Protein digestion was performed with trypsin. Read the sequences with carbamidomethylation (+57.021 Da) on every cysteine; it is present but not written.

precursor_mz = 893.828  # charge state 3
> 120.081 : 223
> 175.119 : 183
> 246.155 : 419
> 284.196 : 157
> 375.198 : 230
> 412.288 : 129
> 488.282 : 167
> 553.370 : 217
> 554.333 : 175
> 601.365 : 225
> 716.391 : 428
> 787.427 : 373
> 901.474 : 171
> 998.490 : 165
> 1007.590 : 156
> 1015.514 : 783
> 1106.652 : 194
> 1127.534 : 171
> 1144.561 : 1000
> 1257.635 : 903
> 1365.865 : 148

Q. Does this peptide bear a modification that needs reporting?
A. None to report.

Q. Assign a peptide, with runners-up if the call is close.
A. IGILGVGTVGASVANILENNADIIEAR 0.99

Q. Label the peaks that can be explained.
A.
- y1, 175.119
- y2, 246.155
- b3, 284.196
- y3, 375.198
- y4, 488.282
- b6, 553.370
- y5, 601.365
- y6, 716.391
- y7, 787.427
- y8, 901.474
- y9-NH3, 998.490
- b12-H2O, 1007.590
- y9, 1015.514
- b13-H2O, 1106.652
- y10-NH3, 1127.534
- y10, 1144.561
- y11, 1257.635

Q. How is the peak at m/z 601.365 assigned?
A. The signal at m/z 601.365 is annotated y5: the last 5 residues (IIEAR), charge 1+.

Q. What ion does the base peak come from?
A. The ion y10 accounts for m/z 1144.561: the last 10 residues (ENNADIIEAR), charge 1+.

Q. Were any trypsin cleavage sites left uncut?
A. Zero.